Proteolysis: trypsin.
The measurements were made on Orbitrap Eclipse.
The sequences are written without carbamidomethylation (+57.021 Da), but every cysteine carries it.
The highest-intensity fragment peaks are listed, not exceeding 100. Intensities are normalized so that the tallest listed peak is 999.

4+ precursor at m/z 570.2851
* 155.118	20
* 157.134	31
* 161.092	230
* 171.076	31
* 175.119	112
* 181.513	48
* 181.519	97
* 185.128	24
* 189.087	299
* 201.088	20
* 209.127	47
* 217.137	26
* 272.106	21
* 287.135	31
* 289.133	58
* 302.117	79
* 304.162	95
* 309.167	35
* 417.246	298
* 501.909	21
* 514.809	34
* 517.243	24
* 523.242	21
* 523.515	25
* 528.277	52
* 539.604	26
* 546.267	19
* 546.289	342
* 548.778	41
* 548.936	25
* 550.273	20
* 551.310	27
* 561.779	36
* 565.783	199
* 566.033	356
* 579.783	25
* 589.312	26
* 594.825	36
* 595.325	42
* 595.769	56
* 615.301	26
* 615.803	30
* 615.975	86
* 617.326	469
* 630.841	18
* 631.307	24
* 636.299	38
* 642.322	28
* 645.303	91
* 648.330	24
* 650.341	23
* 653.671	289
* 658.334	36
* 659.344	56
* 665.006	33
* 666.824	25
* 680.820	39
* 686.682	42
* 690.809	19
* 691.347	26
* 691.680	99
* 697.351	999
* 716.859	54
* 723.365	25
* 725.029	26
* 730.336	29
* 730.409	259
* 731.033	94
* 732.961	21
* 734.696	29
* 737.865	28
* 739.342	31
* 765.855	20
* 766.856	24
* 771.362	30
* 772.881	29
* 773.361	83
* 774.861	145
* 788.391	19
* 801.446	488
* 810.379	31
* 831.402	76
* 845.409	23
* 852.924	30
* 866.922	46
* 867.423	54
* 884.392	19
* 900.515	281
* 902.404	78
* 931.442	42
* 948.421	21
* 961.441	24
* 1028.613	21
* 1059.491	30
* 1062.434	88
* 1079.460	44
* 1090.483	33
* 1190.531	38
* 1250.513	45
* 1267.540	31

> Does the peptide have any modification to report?
No.

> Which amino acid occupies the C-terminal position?
R = arginine.

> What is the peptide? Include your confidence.
STMLRQEDECKVALAELER - almost certain

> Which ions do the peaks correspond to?
175.119 → y1 +R
304.162 → y2 +E
417.246 → y3 +L
209.127 → y3 2+
546.289 → y4 +E
617.326 → y5 +A
309.167 → y5 2+
730.409 → y6 +L
801.446 → y7 +A
900.515 → y8 +V
1028.613 → y9 +K
514.809 → y9 2+
594.825 → y10 2+ +C
659.344 → y11 2+ +E
716.859 → y12 2+ +D
845.409 → y14 2+ +QE
615.975 → y15 3+ +R
653.671 → y16 3+ +L
697.351 → y17 3+ +M
731.033 → y18 3+ +T
189.087 → b2 +ST
589.312 → b5 +MLR
961.441 → b8 +QED
1090.483 → b9 +E
1250.513 → b10 +C
739.342 → b12 2+ +KV
774.861 → b13 2+ +A
831.402 → b14 2+ +L
866.922 → b15 2+ +A
931.442 → b16 2+ +E
287.135 → y2-NH3
528.277 → y4-H2O
650.341 → y11-H2O 2+
171.076 → b2-H2O
302.117 → b3-H2O
730.336 → b12-H2O 2+
765.855 → b13-H2O 2+
161.092 → a2
565.783 → prec-H2O 4+
566.033 → prec-NH3 4+
157.134 → int AL-CO
185.128 → int AL
201.088 → int AE
289.133 → int CK
517.243 → int ECKV
595.325 → y10 2+ 13C
867.423 → b15 2+ 13C

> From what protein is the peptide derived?
Cytoplasmic dynein 2 heavy chain 1 (DHC1B, Q9SMH5), residues 3439 to 3457; it is shared, with other genes numbering 1.